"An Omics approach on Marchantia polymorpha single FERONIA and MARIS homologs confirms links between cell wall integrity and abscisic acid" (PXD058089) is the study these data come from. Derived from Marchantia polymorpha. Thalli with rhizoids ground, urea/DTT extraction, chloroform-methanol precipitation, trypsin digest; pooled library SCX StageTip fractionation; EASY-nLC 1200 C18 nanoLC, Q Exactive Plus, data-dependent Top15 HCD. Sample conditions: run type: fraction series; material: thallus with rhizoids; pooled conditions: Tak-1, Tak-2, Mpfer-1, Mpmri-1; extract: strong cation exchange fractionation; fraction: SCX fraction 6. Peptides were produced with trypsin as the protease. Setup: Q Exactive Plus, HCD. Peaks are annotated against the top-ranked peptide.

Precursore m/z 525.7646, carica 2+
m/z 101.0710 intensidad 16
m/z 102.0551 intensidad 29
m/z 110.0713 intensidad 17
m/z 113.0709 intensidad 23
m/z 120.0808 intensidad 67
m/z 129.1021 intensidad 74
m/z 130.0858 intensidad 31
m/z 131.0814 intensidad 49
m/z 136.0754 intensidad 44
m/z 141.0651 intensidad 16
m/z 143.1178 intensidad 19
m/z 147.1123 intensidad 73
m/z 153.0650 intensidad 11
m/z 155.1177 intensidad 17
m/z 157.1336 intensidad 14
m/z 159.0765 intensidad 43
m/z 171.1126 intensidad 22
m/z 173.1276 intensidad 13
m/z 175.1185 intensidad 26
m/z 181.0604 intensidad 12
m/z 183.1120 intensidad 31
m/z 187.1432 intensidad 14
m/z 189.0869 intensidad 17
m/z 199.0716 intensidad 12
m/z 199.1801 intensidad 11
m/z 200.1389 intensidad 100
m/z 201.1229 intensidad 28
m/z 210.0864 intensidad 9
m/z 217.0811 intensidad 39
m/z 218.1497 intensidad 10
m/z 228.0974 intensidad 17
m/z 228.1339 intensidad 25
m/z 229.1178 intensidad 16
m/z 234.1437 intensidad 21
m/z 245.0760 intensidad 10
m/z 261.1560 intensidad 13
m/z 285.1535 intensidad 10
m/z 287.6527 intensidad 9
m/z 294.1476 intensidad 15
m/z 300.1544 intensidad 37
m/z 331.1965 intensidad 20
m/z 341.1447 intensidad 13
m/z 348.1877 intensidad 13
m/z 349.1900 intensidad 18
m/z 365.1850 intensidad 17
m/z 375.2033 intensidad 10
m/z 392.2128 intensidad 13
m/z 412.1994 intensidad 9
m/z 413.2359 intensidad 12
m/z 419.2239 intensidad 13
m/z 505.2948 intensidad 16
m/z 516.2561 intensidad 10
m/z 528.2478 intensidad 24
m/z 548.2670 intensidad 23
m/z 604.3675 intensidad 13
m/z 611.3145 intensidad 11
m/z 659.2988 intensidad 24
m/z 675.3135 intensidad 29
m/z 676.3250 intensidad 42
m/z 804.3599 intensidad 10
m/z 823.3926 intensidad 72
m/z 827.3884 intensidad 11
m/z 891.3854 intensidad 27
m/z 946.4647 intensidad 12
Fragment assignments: 147.11 y1 | 261.16 y3 | 348.19 y4 | 419.22 y5 | 548.27 y6 | 676.33 y7 | 823.39 y8 | 412.20 y8(2+) | 228.13 b2 | 375.20 b3 | 129.10 y1-H2O | 130.09 y1-NH3 | 659.30 y7-NH3 | 200.14 a2 | 101.07 immonium Q | 102.06 immonium E | 120.08 immonium F
Best match: NLFQEASGGK
Conf.: 99%
PTMs: none
Chemical formula: C45H71N13O16
Calculated mass: 1049.5142 Da
Mass error: +0.5 ppm
Matched intensity: 42%
Backbone bonds with an ion: 7 of 9
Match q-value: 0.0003
Source protein: Uncharacterized protein (AXG93_4492s1540, A0A176W6C3)